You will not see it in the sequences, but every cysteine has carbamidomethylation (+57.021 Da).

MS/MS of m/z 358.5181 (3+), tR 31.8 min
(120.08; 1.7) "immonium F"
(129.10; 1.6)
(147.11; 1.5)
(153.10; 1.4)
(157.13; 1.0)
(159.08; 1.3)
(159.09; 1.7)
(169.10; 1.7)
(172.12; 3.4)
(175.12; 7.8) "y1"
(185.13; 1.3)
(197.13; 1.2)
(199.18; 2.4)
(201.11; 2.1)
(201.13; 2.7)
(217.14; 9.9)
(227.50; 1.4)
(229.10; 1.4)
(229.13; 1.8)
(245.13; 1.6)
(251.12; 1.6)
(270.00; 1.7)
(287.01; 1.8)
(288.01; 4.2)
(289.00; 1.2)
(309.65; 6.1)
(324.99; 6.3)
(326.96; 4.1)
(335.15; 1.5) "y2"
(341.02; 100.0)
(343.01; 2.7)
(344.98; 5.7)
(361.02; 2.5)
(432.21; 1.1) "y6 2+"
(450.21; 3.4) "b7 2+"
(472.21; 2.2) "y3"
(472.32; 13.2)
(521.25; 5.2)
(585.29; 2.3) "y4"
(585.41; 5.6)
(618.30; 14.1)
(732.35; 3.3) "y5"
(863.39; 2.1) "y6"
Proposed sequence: LPMFLHCR, fairly high, 90%
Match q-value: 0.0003; Taxon: Bos taurus; Observed mass: 1072.532 Da

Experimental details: The specimen is from Bos taurus. Sample conditions: strain: Holstein; material: rumen epithelium. The peptides result from digestion with trypsin. Fragmentation: HCD; instrument: Q Exactive HF.